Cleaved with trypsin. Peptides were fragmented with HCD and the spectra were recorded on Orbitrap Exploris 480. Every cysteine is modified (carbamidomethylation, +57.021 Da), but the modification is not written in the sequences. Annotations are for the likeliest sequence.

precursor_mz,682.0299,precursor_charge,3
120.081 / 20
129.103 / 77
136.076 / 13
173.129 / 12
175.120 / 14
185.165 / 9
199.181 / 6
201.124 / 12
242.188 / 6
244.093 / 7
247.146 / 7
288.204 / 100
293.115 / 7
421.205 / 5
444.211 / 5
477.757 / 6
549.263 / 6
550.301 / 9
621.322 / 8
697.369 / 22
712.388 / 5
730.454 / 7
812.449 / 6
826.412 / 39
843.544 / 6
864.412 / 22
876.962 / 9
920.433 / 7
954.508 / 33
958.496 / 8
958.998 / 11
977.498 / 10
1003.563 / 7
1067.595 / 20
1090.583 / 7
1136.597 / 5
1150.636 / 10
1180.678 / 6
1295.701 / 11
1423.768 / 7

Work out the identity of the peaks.
y1 +R	175.120
y2 +L	288.204
y4 +FD	550.301
y5 +F	697.369
y6 +E	826.412
y7 +K	954.508
y7^2	477.757
y8 +L	1067.595
y9 +I	1180.678
y10 +D	1295.701
y11 +Q	1423.768
y11^2	712.388
y13^2 +TV	812.449
y14^2 +E	876.962
y15^2 +Y	958.496
b3 +KYE	421.205
b5 +TV	621.322
b7 +QD	864.412
b8 +I	977.498
b9 +L	1090.583
internal TV-CO	173.129
internal TV	201.124
internal LK	242.188
internal QD	244.093
internal YE	293.115
internal TVQD	444.211
Imm-F	120.081
Imm-Y	136.076
y15^2 isotope	958.998

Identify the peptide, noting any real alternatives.
KYETVQDILKEFFDLR (confidence 0.99)